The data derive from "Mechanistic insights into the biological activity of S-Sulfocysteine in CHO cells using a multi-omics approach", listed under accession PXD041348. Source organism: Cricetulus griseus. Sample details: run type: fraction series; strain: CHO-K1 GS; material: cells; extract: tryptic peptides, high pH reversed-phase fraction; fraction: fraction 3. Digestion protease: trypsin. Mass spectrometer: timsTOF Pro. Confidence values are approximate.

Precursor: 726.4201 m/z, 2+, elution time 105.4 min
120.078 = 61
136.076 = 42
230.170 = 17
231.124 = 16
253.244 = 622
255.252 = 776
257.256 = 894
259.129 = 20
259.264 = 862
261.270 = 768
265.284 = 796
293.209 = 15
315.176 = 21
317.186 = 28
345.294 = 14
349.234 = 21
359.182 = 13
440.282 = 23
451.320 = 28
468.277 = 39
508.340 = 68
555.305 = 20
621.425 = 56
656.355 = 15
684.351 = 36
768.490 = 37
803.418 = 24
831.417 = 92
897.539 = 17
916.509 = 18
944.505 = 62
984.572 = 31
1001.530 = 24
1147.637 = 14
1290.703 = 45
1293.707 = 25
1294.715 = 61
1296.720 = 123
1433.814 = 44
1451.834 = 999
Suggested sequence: [TMTpro]-YSEFLGK[TMTpro]
Match probability: 0.90
Could also be: nothing close
Monoisotopic mass: 1450.8317 Da
Stretches of unproven order: none
Peaks accounted for:
y1 451.320
y2 508.340
y3 621.425
y4 768.490
y5 897.539
y6 984.572
b1 468.277
b2 555.305
b3 684.351
b4 831.417
b5 944.505
b6 1001.530
a1 440.282
a3 656.355
a5 916.509
precursor 1451.834
imm F 120.078
imm Y 136.076